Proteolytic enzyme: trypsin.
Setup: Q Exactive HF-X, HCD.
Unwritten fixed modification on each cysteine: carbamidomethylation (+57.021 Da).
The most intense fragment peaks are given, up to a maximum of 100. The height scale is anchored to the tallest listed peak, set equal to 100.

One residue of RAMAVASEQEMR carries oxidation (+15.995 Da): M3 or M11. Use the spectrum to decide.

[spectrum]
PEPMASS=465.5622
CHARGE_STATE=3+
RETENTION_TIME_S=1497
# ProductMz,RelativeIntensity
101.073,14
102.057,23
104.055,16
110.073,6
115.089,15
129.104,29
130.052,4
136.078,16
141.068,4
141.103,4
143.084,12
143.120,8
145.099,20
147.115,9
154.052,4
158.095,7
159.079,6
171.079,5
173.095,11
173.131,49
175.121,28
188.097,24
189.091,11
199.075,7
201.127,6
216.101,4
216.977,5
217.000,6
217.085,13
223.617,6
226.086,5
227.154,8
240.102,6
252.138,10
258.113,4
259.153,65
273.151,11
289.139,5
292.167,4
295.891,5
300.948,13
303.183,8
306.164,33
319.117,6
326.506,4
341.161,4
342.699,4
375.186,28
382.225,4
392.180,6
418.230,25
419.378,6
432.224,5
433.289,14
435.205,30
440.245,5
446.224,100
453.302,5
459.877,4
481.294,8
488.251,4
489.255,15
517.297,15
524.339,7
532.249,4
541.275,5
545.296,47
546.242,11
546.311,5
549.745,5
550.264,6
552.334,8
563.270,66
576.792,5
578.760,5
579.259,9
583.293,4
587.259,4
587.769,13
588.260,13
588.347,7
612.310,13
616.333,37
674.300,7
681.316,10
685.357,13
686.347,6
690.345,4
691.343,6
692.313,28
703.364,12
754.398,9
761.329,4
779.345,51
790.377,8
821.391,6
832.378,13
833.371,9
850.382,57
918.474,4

The site turns out to be M3: RAM[Oxidation]AVASEQEMR. Ion evidence (b4 at 446.224, y4 at 563.270 and y7 at 850.382) fits M3, not M11.

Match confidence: 0.99
Fragment ions:
imm(Q) 101.073
imm(E) 102.057
imm(M) 104.055
AS-H2O internal 141.068
y1-NH3 158.095
AS internal 159.079
y1 175.121
b3 2+ 188.097
SE-CO internal 189.091
SE-H2O internal 199.075
SE internal 217.085
b4 2+ 223.617
EQ-H2O internal 240.102
EQ internal 258.113
b5 2+ 273.151
y2-NH3 289.139
y2 306.164
b3 375.186
b4-CH4SO 382.225
a4 418.230
y3 435.205
b4 446.224
b5-CH4SO 481.294
a5 517.297
b5 545.296
y4-NH3 546.242
b6-CH4SO 552.334
y4 563.270
b6 616.333
y5-H2O 674.300
b7-H2O 685.357
y5 692.313
b7 703.364
y6-H2O 761.329
y6 779.345
y7-H2O 832.378
y7 850.382